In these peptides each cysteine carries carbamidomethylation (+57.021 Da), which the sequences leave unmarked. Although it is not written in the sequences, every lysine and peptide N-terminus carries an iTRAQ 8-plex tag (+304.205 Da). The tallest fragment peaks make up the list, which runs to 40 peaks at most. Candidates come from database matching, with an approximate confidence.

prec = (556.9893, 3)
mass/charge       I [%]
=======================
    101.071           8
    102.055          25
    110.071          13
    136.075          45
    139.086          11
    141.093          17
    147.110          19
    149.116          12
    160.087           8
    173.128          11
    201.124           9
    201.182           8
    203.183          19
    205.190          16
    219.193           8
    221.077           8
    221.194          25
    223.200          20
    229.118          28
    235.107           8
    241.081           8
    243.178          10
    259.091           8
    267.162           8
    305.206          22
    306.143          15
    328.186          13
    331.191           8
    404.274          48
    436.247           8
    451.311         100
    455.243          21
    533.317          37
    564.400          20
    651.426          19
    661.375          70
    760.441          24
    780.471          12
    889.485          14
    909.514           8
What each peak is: {"451.311": "y1", "661.375": "b3", "404.274": "b1", "533.317": "b2", "229.118": "int(VE)", "102.055": "imm E", "760.441": "b4", "564.400": "y2", "651.426": "y3", "889.485": "b5", "780.471": "y4", "259.091": "int(EE)", "241.081": "int(EE-H2O)", "101.071": "imm Q", "909.514": "y5"}
ID: VEQVEESLK (99%)
Chemical formula: C59[13C]14H125N17[15N]2O24 | Error: -5.7 ppm | Share of listed intensity explained: 54% | Cleavages seen: 8 of 8 | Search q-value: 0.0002 | Protein's organism: Penaeus vannamei | Observed mass: 1667.946 Da | Specificity: one end was not made by the enzyme | Residues whose order the peaks leave open: none

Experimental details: The specimen is from Penaeus vannamei. Experimental condition: material: hepatopancreas; treatment: white spot syndrome virus infection; time: 12 h post infection. The proteins had been digested by trypsin. Run on Q Exactive HF.